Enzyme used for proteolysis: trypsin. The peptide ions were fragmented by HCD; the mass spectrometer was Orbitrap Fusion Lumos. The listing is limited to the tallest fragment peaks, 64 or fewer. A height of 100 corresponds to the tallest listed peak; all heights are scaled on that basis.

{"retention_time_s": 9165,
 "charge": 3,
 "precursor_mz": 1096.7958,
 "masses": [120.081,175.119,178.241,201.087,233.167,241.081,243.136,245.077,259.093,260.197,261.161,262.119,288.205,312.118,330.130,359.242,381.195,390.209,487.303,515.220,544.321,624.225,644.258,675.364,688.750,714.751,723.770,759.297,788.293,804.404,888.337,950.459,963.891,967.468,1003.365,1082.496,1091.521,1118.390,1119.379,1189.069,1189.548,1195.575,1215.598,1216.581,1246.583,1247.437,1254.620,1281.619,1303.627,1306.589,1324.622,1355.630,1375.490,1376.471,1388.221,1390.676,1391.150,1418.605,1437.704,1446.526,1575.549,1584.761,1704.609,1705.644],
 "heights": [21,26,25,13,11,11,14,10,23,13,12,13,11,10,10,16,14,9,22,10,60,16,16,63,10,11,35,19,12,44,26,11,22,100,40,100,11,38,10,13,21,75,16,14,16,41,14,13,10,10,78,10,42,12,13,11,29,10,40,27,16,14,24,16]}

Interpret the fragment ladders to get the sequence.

The precursor at m/z 1096.7958 with charge 3+ has a neutral mass of 3287.366 Da.

With water plus a proton (19.018) as the starting point, the y ladder from the C-terminus reads:
y1 175.119: +156.101 = R
y2 288.205: +113.086 = L/I
y3 359.242: +71.037 = A
y4 487.303: +128.061 = Q
y5 544.321: +57.018 = G
y6 675.364: +131.043 = M
y7 804.404: +129.040 = E
y8 967.468: +163.064 = Y
y9 1082.496: +115.028 = D
y10 1195.575: +113.079 = L/I
y11 1324.622: +129.047 = E
y12 1437.704: +113.082 = L/I
y13 1584.761: +147.057 = F
Taking the last y ion from MH+ leaves 1703.61 = a gap of unknown composition

b series, reading in from the N-terminus, initial value a proton (1.007):
b2 245.077: +244.070 = a mass that would fit D + E, or M(+15.99) + P
b4 515.220: +270.143 = a mass that would fit N + R
b5 644.258: +129.038 = E
b6 759.297: +115.039 = D
b7 888.337: +129.040 = E
b8 1003.365: +115.028 = D
b9 1118.390: +115.025 = D
b10 1247.437: +129.047 = E
b11 1375.490: +128.053 = Q
b12 1446.526: +71.036 = A
b13 1575.549: +129.023 = E
b14 1704.609: +129.060 = E

Result: [244.070][270.143]EDEDDEQAEEFLELDYEMGQALR, incomplete where a mass is shown. Any L could be I.

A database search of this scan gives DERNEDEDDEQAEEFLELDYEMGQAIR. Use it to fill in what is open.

244.070 Da is DE, whose residues add up to 244.070.
270.143 Da is RN, whose residues add up to 270.144.
Its calculated mass is 3287.368 Da, and the precursor gives 3287.366.

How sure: 99%
Interpreted peaks:
  120.081 imm. F
  175.119 y(1)
  201.087 int. AE
  233.167 int. FL-CO
  241.081 int. EE-H2O
  243.136 int. LE
  245.077 b(2)
  259.093 int. EE
  261.161 int. FL
  288.205 y(2)
  312.118 int. AEE-H2O
  330.130 int. AEE
  359.242 y(3)
  487.303 y(4)
  515.220 b(4)
  544.321 y(5)
  624.225 b(10)++
  644.258 b(5)
  675.364 y(6)
  714.751 b(12)-H2O++
  723.770 b(12)++
  759.297 b(6)
  788.293 b(13)++
  804.404 y(7)
  888.337 b(7)
  950.459 y(8)-NH3
  967.468 y(8)
  1003.365 b(8)
  1082.496 y(9)
  1118.390 b(9)
  1195.575 y(10)
  1247.437 b(10)
  1324.622 y(11)
  1375.490 b(11)
  1437.704 y(12)
  1446.526 b(12)
  1575.549 b(13)
  1584.761 y(13)
  1704.609 b(14)